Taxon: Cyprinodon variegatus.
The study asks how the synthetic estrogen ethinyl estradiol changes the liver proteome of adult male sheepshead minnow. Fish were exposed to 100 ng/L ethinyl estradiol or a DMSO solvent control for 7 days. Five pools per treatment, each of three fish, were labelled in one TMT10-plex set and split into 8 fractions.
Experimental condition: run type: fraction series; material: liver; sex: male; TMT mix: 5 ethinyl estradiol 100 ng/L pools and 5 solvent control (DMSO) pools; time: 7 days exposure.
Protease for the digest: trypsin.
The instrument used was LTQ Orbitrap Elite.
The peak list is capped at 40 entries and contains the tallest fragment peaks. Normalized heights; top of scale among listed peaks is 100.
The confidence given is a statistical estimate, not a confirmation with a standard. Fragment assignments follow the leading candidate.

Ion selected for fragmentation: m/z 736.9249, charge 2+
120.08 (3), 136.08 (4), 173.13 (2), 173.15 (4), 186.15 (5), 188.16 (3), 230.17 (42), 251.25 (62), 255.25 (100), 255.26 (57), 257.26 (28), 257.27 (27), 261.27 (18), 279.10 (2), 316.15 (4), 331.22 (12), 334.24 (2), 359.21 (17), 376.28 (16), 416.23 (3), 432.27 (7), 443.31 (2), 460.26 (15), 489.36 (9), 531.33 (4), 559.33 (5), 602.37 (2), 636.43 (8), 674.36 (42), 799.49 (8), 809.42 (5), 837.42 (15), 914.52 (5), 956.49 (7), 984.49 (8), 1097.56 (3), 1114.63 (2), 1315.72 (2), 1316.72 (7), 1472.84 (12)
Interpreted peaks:
- y1 +K(tmt), 376.28
- y2 +L, 489.36
- y3 +F, 636.43
- y4 +Y, 799.49
- y5 +D, 914.52
- y7 +TV, 1114.63
- b1 +(tmt)-E, 359.21
- b2 +T, 460.26
- b3 +V, 559.33
- b4 +D, 674.36
- b5 +Y, 837.42
- b6 +F, 984.49
- b7 +L, 1097.56
- a1, 331.22
- a2, 432.27
- a3, 531.33
- a5, 809.42
- a6, 956.49
- prec, 1472.84
- int(TVD), 316.15
- F immonium, 120.08
- Y immonium, 136.08
- cleaved tag, 230.17
Peptide call: (tmt)-ETVDYFLK(tmt) - 0.99
Chemical formula: C64[13C]8H111N11[15N]2O19; Theoretical neutral mass: 1471.8328 Da; Share of listed intensity explained: 44%; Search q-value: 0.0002; Taxon: Cyprinodon variegatus